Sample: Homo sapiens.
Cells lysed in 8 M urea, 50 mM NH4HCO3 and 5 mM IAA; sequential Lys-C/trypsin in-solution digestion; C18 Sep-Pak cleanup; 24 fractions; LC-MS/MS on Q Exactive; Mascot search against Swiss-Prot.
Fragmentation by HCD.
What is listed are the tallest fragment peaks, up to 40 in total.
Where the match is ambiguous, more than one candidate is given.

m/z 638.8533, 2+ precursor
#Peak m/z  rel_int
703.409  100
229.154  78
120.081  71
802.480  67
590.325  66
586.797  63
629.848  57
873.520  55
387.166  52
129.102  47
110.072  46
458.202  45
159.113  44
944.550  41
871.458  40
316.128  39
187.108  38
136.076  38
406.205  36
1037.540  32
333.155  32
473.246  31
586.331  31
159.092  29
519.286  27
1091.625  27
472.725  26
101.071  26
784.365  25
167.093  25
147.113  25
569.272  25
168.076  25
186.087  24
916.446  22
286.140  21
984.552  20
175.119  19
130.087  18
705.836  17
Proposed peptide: QGFAAVLAIGSSR (confidence 99%)
Modified residues: none
Calculated mass: 1275.6935 Da
Share of listed intensity explained: 52%
Bond coverage: 9 of 12
Source protein: E3 ubiquitin-protein ligase UBR4 (UBR4, Q5T4S7)
Species: Homo sapiens
Residues whose order the peaks leave open: Q1-G2, G10-S12
Peak annotations: 101.071 -> a1, 120.081 -> F immonium, 168.076 -> b2-H2O, 175.119 -> y1, 186.087 -> b2, 316.128 -> b3-NH3, 333.155 -> b3, 387.166 -> b4-NH3, 406.205 -> y4, 458.202 -> b5-NH3, 519.286 -> y5, 590.325 -> y6, 629.848 -> parent-H2O^2+, 703.409 -> y7, 802.480 -> y8, 873.520 -> y9, 944.550 -> y10, 1091.625 -> y11